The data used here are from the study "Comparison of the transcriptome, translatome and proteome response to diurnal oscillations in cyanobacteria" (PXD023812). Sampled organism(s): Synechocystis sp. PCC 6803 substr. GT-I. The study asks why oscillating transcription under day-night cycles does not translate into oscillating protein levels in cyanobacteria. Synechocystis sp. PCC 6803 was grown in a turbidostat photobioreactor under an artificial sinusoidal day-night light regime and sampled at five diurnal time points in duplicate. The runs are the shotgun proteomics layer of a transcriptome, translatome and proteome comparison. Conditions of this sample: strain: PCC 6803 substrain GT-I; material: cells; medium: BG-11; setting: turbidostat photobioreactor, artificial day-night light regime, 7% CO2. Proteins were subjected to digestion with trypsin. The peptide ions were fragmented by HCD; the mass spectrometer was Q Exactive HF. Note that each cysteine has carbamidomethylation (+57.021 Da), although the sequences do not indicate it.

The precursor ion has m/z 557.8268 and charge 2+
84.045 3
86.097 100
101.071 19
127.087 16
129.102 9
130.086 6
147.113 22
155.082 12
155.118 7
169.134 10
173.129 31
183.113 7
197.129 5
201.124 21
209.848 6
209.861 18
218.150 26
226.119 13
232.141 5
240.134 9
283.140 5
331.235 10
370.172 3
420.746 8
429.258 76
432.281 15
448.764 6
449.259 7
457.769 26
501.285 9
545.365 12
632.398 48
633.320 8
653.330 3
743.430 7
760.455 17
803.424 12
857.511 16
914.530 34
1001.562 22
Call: LSGPQSLTIAK [0.99]
Calculated mass: 1113.6394 Da
Share of listed intensity explained: 89%
Backbone bonds with an ion: 10 of 10
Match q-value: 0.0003
Protein: tRNA modification GTPase MnmE (mnmE, P73839)
Residues: 26-36
Taxon: Synechocystis sp.
Order not fixed by the main ion series: none
What each peak is: 84.045 -> immonium Q-NH3, 86.097 -> immonium L/I, 101.071 -> immonium Q, 127.087 -> int. GP-CO, 129.102 -> y1-H2O, 130.086 -> y1-NH3, 147.113 -> y1, 155.082 -> int. GP, 173.129 -> a2, 183.113 -> b2-H2O, 201.124 -> b2, 218.150 -> y2, 226.119 -> int. PQ, 240.134 -> b3-H2O, 283.140 -> int. GPQ, 331.235 -> y3, 370.172 -> int. SGPQ, 420.746 -> y8-NH3 2+, 429.258 -> y8 2+, 432.281 -> y4, 448.764 -> y9-H2O 2+, 449.259 -> y9-NH3 2+, 457.769 -> y9 2+, 501.285 -> y10 2+, 545.365 -> y5, 632.398 -> y6, 743.430 -> y7-NH3, 760.455 -> y7, 857.511 -> y8, 914.530 -> y9, 1001.562 -> y10